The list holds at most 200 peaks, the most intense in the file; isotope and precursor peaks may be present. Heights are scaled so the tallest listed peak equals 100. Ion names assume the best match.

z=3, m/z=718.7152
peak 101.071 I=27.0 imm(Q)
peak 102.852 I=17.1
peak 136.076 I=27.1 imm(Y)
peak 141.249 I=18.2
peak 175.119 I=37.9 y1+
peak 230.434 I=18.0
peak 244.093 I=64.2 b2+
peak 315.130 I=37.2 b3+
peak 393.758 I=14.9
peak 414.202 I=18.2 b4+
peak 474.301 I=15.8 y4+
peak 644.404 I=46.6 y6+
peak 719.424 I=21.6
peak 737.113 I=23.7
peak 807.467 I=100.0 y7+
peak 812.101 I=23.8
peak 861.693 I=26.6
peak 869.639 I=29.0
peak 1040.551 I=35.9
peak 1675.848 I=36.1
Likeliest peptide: NEAVFLEQALTMYGLSVLR
Reliability: 0.90
PTMs: none
Chemical formula: C97H156N24O29S
Error: +2.2 ppm
Protein match: Serine--tRNA ligase (serS, S6A8Q3)
Position in protein: 167-185
Stretches of unproven order: N1-E2, F5-M12, G14-L15, S16-L18

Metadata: Protease for the digest: trypsin. Analysis was carried out on Q Exactive.